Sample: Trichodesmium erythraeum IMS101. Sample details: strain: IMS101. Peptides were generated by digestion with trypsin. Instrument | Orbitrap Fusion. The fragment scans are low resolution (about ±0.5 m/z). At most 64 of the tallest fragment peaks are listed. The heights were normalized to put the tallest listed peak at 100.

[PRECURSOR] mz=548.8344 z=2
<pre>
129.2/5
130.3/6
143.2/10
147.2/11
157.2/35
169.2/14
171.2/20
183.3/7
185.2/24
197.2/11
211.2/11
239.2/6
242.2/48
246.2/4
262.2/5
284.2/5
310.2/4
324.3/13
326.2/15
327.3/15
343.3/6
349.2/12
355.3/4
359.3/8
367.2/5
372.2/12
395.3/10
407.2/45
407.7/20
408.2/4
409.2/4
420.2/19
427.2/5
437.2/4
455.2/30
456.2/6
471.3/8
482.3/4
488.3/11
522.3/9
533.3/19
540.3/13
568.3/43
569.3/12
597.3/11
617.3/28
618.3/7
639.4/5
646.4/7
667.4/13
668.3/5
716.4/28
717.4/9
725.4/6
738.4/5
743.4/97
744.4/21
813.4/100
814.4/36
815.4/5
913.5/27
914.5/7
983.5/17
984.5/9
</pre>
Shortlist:
  IGLPVEELVK [firm, 99%]
Elemental formula: C51H89N11O15
Calculated monoisotopic mass: 1095.6540 Da
Error: +0.3 ppm
Bond coverage: 9 of 9
Protein: D-3-phosphoglycerate dehydrogenase (Tery_4196, Q10X24)
Residues: 28-37
Observed mass: 1095.654 Da
Stretches of unproven order: none
Marked peaks: 147.2 y(1); 246.2 y(2); 359.3 y(3); 488.3 y(4); 617.3 y(5); 716.4 y(6); 813.4 y(7); 407.2 y(7)++; 983.5 y(9); 171.2 b(2); 284.2 b(3); 738.4 b(7); 471.3 y(4)-NH3; 143.2 a(2); 618.3 y(5) 13C; 717.4 y(6) 13C; 814.4 y(7) 13C; 984.5 y(9) 13C